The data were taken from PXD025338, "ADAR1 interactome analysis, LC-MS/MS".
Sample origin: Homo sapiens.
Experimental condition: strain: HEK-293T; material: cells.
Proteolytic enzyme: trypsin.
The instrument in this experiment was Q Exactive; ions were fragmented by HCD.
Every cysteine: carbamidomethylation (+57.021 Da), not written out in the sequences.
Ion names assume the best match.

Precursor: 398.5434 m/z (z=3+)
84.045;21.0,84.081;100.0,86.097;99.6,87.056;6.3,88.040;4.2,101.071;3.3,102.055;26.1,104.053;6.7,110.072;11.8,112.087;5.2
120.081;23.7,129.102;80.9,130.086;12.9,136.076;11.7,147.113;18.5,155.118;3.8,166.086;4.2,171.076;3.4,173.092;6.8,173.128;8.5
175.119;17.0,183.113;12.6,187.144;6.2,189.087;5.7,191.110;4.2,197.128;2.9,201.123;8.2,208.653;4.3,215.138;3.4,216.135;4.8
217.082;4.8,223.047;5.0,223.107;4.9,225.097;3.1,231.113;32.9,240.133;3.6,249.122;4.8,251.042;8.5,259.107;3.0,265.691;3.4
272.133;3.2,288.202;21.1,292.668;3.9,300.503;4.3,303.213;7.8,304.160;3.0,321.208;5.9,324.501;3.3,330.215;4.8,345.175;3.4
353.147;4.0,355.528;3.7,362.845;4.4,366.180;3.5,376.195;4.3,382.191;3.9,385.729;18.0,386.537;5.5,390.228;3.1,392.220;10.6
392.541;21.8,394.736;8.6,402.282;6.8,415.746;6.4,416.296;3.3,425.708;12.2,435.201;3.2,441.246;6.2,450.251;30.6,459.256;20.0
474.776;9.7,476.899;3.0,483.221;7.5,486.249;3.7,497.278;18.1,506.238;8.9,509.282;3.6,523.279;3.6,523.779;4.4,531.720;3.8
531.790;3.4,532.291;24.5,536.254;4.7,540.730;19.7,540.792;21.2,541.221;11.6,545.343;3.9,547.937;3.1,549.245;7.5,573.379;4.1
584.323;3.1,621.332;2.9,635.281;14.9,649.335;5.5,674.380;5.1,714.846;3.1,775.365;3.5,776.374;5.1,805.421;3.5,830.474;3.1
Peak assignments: {"imm E-H2O": 84.05, "imm K-NH3": 84.08, "a1": 102.06, "imm R-NH3": 112.09, "imm F": 120.08, "y1": 175.12, "a2": 249.12, "b2-H2O": 259.11, "y4(2+)": 265.69, "y2": 303.21, "y5-H2O(2+)": 321.21, "y5(2+)": 330.22, "y8(3+)": 355.53, "y6-H2O(2+)": 385.73, "p-H2O(3+)": 392.54, "y6(2+)": 394.74, "y3": 402.28, "y7-H2O(2+)": 450.25, "y7(2+)": 459.26, "y8-H2O(2+)": 523.78}
Best hit: EFEEEKVKR
Conf.: 0.99
Modified residues: none
Formula: C52H84N14O18
Monoisotopic mass: 1192.6088 Da
Explained intensity: 32%
Cleavages seen: 8 of 8
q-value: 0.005
Protein match: Structural maintenance of chromosomes protein 1A (SMC1A, Q14683)
Residues: 791-799
Observed mass: 1192.608 Da
Order taken from the database: none